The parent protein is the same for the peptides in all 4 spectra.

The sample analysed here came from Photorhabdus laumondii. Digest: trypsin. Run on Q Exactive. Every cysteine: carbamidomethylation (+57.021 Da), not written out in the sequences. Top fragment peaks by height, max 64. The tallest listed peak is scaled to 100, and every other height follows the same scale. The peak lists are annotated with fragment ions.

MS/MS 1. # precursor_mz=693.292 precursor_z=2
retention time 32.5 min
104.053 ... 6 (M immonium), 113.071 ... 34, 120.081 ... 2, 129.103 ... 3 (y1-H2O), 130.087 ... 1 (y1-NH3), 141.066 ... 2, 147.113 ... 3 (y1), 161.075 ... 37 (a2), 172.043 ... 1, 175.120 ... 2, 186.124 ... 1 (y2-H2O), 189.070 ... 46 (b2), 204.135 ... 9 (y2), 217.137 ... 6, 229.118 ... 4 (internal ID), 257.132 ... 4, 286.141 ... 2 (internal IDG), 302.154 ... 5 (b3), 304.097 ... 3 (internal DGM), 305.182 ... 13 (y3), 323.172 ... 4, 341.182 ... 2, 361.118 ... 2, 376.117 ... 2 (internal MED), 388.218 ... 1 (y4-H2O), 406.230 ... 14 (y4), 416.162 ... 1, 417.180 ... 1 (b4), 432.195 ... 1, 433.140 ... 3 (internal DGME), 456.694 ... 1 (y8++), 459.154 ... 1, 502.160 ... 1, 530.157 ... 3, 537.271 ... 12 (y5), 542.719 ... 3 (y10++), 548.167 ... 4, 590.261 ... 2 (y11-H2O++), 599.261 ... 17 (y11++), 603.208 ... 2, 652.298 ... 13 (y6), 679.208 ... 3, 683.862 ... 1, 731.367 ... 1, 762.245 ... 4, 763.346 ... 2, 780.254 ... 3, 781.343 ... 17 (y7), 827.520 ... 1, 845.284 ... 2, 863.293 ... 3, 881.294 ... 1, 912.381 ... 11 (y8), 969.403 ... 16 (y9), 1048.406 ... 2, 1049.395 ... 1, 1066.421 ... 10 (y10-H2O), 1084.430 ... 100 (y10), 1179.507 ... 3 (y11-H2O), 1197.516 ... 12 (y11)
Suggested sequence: GMIDGMEDMTTGK, 0.99

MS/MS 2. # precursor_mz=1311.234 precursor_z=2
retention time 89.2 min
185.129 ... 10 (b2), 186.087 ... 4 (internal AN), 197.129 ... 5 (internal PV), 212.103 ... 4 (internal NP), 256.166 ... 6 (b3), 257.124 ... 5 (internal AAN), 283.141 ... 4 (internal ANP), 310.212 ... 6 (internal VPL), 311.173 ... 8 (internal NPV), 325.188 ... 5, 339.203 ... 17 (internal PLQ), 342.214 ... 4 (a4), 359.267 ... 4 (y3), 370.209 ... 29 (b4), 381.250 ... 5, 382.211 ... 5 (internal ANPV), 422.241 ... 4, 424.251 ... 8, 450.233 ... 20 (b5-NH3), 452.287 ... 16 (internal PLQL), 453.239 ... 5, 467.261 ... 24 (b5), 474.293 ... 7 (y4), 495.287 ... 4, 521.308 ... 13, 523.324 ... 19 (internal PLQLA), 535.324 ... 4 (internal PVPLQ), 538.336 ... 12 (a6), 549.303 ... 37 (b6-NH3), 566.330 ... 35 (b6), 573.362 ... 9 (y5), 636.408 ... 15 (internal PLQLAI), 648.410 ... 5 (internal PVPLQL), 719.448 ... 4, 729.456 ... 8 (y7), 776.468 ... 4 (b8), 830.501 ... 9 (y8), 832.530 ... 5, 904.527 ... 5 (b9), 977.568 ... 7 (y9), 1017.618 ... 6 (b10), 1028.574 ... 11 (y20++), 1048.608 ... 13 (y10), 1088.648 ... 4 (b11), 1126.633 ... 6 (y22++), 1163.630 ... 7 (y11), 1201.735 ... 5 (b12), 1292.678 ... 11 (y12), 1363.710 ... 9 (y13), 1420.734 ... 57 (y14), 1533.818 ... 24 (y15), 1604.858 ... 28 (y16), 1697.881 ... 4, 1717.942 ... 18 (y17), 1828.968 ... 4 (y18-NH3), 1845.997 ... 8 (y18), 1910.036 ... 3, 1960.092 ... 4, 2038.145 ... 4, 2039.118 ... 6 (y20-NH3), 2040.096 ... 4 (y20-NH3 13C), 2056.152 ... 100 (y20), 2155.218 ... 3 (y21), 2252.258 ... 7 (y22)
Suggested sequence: LAANPVPLQLAIGAEDAFTGVVDLVK, 0.99

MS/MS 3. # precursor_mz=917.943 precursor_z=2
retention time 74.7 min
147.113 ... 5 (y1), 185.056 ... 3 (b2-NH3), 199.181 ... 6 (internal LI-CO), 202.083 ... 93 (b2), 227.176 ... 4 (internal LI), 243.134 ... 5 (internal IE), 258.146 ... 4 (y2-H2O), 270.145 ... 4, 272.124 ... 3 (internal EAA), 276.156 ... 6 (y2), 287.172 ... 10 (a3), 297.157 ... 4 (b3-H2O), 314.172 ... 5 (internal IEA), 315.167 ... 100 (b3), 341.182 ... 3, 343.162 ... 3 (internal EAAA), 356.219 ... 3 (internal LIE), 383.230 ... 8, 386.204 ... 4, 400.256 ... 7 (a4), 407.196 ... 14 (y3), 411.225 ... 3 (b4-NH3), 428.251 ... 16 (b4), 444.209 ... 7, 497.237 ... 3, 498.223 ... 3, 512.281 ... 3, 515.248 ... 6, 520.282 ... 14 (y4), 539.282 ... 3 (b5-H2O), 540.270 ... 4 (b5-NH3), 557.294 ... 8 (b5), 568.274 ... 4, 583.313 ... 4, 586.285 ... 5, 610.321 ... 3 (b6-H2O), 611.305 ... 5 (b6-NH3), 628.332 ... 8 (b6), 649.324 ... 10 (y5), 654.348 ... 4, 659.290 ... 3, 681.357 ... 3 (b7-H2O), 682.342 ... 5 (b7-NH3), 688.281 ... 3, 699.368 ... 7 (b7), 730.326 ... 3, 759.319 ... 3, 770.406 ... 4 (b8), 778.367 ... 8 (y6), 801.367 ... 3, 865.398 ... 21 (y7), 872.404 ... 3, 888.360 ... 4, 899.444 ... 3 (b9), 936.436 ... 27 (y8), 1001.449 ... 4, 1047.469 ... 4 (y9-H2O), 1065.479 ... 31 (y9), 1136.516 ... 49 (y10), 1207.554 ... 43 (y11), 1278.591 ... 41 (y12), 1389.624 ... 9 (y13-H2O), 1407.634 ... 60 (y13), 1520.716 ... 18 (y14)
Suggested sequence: SNLIEAAAEASEELMEK, 0.99

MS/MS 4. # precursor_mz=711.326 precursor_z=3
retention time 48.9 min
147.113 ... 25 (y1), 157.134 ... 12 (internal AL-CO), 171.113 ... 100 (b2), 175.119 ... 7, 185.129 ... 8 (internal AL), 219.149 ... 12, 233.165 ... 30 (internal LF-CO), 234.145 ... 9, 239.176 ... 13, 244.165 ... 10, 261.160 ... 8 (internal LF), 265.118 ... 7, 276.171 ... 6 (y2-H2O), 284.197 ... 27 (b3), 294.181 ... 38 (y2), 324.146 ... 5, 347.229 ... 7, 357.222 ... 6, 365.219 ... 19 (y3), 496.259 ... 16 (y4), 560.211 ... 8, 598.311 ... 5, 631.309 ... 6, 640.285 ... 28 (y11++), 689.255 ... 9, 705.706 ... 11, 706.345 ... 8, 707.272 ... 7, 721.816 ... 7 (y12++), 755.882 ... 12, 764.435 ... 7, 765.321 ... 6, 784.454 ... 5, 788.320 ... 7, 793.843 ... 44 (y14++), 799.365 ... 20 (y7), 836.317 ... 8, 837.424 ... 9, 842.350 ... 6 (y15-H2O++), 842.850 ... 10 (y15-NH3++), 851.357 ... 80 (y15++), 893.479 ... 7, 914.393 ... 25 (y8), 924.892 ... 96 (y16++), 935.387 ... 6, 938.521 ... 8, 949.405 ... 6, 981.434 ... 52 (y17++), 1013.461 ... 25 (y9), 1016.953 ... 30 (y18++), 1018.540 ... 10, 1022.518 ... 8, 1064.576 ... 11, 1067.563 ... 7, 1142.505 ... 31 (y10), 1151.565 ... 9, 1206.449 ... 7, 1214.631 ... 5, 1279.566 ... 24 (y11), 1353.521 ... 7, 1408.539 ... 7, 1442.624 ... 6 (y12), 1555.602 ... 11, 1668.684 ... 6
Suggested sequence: VALFDGSYHEVDSSEMAFK, 0.99

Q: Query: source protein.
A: Elongation factor G (fusA, Q7N9B2).

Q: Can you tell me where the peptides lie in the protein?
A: LAANPVPLQLAIGAEDAFTGVVDLVK (162-187), SNLIEAAAEASEELMEK (220-236), VALFDGSYHEVDSSEMAFK (573-591), GMIDGMEDMTTGK (637-649).

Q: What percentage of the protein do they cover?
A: 11% (75 of 702 residues).